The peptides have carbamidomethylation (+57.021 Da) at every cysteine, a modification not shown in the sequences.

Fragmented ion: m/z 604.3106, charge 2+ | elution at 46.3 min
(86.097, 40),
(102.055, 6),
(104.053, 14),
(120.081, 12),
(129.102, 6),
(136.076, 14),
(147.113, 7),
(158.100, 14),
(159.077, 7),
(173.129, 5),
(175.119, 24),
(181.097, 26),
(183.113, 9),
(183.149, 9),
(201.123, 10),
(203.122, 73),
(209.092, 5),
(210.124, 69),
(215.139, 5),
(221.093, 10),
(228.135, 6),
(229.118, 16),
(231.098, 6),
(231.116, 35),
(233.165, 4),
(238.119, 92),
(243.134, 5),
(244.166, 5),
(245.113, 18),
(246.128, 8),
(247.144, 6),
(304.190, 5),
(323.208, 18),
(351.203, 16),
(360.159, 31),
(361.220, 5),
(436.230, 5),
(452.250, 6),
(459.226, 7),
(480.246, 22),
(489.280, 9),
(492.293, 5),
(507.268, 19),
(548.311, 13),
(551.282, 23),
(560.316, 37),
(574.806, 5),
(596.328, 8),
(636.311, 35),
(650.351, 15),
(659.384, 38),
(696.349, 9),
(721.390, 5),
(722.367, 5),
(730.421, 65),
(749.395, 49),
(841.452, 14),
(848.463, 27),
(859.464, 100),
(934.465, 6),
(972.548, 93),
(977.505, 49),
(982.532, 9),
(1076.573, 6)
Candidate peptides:
1. MVEVIEAFNR - 99%
Chemical formula: C53H86N14O16S; Error: -0.0 ppm; Matched intensity: 34%; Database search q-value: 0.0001; Species: Synechocystis sp.; Observed mass: 1206.607 Da; Order not fixed by the main ion series: F8-N9
Annotated peaks:
L/I immonium 86.10
E immonium 102.06
M immonium 104.05
F immonium 120.08
y1 175.12
a2 203.12
b2 231.12
b3 360.16
y3 436.23
b4 459.23
y8-H2O²⁺ 480.25
y4 507.27
y5 636.31
y6 749.40
y7 848.46
y8 977.51
y9 1076.57

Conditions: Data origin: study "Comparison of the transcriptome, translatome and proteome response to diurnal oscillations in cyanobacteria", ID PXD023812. The sample under study is from Synechocystis sp. PCC 6803 substr. GT-I. Conditions of this sample: strain: PCC 6803 substrain GT-I; material: cells; medium: BG-11; setting: turbidostat photobioreactor, artificial day-night light regime, 7% CO2. The protein sample was treated with trypsin for digestion. These are HCD spectra acquired on Q Exactive HF.